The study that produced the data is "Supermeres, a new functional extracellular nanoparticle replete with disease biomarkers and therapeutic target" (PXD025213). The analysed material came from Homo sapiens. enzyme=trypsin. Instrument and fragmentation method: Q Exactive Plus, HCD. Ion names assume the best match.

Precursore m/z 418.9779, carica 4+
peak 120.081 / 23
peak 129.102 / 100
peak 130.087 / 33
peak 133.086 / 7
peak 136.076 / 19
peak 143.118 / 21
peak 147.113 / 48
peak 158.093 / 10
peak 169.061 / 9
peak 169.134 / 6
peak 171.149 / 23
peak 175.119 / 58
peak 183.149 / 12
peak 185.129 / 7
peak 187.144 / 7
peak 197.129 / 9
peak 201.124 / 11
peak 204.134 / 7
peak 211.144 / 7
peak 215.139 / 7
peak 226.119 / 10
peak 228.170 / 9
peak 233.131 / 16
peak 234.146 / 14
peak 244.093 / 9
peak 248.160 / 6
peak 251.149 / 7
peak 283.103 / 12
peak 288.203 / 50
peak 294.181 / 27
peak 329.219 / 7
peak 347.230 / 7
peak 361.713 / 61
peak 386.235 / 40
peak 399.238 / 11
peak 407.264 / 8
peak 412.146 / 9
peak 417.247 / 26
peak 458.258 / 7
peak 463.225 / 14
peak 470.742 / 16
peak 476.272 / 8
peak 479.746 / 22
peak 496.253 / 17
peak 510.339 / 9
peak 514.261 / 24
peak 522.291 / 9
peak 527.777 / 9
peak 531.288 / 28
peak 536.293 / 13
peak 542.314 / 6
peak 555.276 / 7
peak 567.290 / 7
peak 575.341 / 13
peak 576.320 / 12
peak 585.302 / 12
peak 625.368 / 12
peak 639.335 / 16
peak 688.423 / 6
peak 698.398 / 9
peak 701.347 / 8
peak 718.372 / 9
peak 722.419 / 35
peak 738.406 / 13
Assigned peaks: 175.119: y1 +R, 288.203: y2 +L, 417.247: y3 +E, 531.288: y4 +N, 228.170: b2 +KV, 329.219: b3 +T, 458.258: b4 +E, 701.347: b6 +EN, 479.746: b8(2+) +KE, 536.293: b9(2+) +L, 158.093: y1-NH3, 399.238: y3-H2O, 514.261: y4-NH3, 585.302: y5-NH3, 211.144: b2-NH3, 470.742: b8-H2O(2+), 527.777: b9-NH3(2+)
Potential peptides:
1. KVTEENKELANELR - secure
Monoisotopic mass: 1671.8792 Da; Mass error: +2.0 ppm; Explained intensity: 29%; Bonds covered: 10 of 13; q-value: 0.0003; Source protein: Thrombospondin-1 (THBS1, P07996); Protein's organism: Homo sapiens; Stretches of unproven order: K1-V2, E5-N6, K7-E8